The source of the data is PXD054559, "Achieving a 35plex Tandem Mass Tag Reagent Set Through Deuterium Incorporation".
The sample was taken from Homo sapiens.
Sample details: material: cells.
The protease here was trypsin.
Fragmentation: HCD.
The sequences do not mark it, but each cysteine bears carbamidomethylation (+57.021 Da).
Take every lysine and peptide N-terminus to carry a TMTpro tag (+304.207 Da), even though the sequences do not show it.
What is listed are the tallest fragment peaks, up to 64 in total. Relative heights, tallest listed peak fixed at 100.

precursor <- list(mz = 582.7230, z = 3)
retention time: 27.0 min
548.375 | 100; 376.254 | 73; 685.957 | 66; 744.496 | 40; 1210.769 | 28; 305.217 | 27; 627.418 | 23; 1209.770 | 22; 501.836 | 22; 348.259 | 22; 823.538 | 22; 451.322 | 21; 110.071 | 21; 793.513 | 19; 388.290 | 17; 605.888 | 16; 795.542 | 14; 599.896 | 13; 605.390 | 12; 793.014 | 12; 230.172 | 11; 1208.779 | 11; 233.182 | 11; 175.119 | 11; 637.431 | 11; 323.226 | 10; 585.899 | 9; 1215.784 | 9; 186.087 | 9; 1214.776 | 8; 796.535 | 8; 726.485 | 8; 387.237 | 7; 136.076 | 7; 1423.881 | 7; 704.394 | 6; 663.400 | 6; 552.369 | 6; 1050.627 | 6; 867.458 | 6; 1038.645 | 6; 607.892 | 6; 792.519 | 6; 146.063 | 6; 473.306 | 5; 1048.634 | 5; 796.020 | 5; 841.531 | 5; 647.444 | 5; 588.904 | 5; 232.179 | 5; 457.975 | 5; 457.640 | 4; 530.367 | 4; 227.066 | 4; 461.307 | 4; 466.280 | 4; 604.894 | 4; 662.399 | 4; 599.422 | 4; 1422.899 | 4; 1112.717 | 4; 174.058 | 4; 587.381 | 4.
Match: APPKPVPK, secure, 99%
Formula: C64[13C]21H143N13[15N]6O18; Monoisotopic mass: 1745.1385 Da; Precursor error: +5.0 ppm; Intensity explained: 55%; Cleavages seen: 7 of 7; Protein match: Ribosome production factor 1 (RPF1, Q9H9Y2); Location: 96-103; Organism: Homo sapiens; Measured neutral mass: 1745.147 Da
Explained peaks: 548.375 (y2), 376.254 (b1), 685.957 (y7++), 744.496 (y4), 305.217 (tag ion), 627.418 (PPK internal), 501.836 (b4++), 348.259 (a1), 823.538 (PPKPV internal), 451.322 (y1), 599.896 (b6++), 637.431 (y6++), 726.485 (y4-H2O), 473.306 (b2), 647.444 (y3), 588.904 (y5++), 457.975 (y7+++ isotope), 457.640 (y7+++), 530.367 (y2-H2O)